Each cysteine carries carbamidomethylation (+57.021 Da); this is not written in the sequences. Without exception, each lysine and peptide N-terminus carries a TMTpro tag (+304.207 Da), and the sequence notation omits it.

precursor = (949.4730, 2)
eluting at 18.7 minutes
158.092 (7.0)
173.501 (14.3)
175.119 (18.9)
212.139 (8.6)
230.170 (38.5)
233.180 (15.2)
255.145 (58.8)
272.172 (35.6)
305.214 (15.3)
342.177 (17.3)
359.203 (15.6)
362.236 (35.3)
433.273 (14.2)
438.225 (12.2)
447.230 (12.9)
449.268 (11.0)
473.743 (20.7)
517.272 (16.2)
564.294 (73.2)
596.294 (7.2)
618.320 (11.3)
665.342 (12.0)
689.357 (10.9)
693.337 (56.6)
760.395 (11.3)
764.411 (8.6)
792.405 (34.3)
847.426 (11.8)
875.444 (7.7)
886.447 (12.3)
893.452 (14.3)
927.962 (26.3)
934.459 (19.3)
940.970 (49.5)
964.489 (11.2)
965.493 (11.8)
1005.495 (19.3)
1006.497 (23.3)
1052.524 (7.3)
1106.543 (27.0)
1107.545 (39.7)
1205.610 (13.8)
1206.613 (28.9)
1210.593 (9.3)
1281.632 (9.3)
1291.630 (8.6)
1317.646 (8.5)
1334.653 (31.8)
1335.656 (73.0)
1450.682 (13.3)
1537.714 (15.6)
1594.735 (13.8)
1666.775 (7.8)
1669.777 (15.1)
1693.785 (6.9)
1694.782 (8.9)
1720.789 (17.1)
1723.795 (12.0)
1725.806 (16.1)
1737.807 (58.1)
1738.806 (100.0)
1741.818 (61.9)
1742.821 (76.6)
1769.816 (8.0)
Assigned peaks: 158.092 y1-NH3, 175.119 y1, 255.145 y2-NH3, 272.172 y2, 305.214 intact tag, 342.177 y3-NH3, 359.203 y3, 362.236 b1, 449.268 b2, 517.272 y5, 564.294 b3, 618.320 y6, 665.342 a4, 689.357 y7, 693.337 b4, 760.395 y8, 764.411 a5, 792.405 b5, 847.426 y9, 875.444 b6-H2O, 893.452 b6, 934.459 y10, 964.489 b7, 965.493 b7 13C, 1005.495 y11, 1006.497 y11 13C, 1106.543 y12, 1205.610 y13, 1334.653 y14
Sequences that fit:
  GSDEVTASSAATGTSPR (0.99)
PTMs: only the fixed ones
Formula: C70[13C]7H129N21[15N]2O32
Error: -1.8 ppm
Explained intensity: 43%
Backbone bonds with an ion: 15 of 16
Protein: Calpastatin (Cast, P27321)
Residues: 43-59
Neutral mass: 1896.931 Da
Order not shown by the fragments: G13-T14

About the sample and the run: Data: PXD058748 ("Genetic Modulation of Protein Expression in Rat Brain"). The sample comes from Rattus norvegicus. Recorded for this sample: material: whole brain. Proteins were digested with trypsin. Data were collected with HCD fragmentation on Orbitrap Fusion.